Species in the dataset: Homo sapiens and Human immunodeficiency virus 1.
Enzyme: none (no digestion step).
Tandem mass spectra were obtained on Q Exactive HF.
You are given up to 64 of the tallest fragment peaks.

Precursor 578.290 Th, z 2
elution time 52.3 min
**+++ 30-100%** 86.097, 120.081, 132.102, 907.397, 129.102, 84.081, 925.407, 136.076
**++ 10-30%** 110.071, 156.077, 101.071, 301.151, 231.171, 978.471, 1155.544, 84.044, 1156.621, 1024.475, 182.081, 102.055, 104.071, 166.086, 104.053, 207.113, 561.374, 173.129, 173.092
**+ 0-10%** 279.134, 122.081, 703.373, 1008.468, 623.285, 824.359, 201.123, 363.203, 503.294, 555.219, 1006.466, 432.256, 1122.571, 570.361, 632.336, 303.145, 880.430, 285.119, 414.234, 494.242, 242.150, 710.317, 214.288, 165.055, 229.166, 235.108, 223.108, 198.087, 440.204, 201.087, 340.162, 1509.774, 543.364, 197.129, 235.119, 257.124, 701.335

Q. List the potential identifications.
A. KSFMESGGTVL
Est. probability: 0.99

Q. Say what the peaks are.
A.
y1 +L: 132.102
y2 +V: 231.171
b3 +KSF: 363.203
b4 +M: 494.242
b5 +E: 623.285
b6 +S: 710.317
b8 +GG: 824.359
b9 +T: 925.407
b10 +V: 1024.475
b9-H2O: 907.397
b10-H2O: 1006.466
internal TV-CO: 173.129
internal TV: 201.123
internal SF-CO: 207.113
internal SF: 235.108
imm E-H2O: 84.044
imm K-NH3: 84.081
imm L/I: 86.097
imm E: 102.055
imm M: 104.053
imm F: 120.081

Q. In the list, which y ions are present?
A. y1 and y2.